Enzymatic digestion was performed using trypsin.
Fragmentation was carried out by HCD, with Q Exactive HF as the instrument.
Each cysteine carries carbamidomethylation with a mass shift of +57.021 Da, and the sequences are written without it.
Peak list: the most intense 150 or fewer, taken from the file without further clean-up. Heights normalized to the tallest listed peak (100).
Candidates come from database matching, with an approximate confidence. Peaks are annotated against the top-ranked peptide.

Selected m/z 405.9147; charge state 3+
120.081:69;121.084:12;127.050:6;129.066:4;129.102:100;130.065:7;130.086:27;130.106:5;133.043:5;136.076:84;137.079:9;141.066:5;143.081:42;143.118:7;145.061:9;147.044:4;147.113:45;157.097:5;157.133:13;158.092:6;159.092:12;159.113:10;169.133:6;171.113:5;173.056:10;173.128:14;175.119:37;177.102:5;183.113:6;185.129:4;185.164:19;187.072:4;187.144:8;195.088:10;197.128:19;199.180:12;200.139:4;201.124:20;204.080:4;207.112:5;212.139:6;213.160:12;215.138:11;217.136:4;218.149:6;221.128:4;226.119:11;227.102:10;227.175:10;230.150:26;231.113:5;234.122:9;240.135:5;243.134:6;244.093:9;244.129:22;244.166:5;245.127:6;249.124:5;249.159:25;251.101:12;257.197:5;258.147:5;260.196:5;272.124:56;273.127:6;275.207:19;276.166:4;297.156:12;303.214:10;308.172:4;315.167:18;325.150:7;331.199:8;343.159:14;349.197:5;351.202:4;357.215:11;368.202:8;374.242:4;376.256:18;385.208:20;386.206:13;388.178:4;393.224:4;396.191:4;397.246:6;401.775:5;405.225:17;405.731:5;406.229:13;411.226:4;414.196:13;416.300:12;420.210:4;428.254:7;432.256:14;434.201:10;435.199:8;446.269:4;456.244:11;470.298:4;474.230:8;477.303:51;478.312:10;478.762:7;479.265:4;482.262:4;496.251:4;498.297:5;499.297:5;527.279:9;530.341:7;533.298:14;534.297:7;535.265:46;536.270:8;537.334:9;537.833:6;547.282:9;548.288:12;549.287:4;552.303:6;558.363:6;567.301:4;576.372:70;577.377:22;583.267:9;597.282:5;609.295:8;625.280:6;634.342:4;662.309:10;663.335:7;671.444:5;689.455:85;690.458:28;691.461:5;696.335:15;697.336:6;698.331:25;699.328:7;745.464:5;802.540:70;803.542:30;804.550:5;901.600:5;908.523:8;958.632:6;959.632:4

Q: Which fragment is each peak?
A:
129.10,y1-H2O
130.09,y1-NH3
130.11,y1-H2O M+1
143.08,b2
147.11,y1
230.15,y4-H2O^2
244.09,internal AN(+0.98)G
257.20,y2-H2O
272.12,internal N(+0.98)GV
273.13,internal N(+0.98)GV M+1
275.21,y2
331.20,internal TTK
343.16,internal AN(+0.98)GV
376.26,y3
385.21,internal N(+0.98)GVI
386.21,a5
396.19,b5-H2O
401.78,y7^2
414.20,b5
477.30,y4
527.28,b6
537.33,y10^2
537.83,y10^2 M+1
558.36,y5-H2O
576.37,y5
577.38,y5 M+1
671.44,y6-H2O
689.46,y6
690.46,y6 M+1
691.46,y6 M+2
802.54,y7
803.54,y7 M+1
804.55,y7 M+2
901.60,y8
958.63,y9
959.63,y9 M+1

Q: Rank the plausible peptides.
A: AAN(+0.98)GVILVTTKK (very strong, 98%)